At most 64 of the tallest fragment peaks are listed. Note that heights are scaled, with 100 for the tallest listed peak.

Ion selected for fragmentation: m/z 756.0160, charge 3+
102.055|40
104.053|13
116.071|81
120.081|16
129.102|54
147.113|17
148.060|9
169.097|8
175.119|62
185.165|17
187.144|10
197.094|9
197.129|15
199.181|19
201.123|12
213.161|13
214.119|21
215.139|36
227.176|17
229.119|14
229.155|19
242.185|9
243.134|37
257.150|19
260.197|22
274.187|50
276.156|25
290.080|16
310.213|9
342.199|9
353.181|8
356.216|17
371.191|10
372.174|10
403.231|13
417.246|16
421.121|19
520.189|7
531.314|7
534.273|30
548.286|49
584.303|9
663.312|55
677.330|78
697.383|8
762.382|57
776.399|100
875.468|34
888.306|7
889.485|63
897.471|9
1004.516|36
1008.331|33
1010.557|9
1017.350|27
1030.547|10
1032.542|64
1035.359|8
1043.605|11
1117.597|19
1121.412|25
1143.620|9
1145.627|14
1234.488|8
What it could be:
#1 C[+71.0371]DMVDDEELLE[+14.0157]LVEME[+14.0157]VR (30%)
#2 C[+71.0371]DMVDDEELLE[+14.0157]LVE[+14.0157]MEVR (10%)
Observed mass: 2265.026 Da
Matched peaks under the best match: 175.119 -> y1, 274.187 -> y2, 417.246 -> y3, 548.286 -> y4, 677.330 -> y5, 776.399 -> y6, 889.485 -> y7, 1032.542 -> y8, 1145.627 -> y9, 290.080 -> b2, 421.121 -> b3, 520.189 -> b4, 1008.331 -> b8, 1121.412 -> b9, 1234.488 -> b10, 356.216 -> int. ELL, 372.174 -> int. EEL, 102.055 -> immonium E, 104.053 -> immonium M

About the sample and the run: Organism(s): Bacillus subtilis subsp. subtilis str. 168. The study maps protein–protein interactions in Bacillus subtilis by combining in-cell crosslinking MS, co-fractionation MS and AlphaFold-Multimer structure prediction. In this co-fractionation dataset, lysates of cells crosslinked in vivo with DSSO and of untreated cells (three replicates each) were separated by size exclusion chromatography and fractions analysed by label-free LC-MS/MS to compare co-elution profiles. Conditions of this sample: strain: 168. Proteins were cut into peptides with trypsin. Instrument for these spectra: Q Exactive.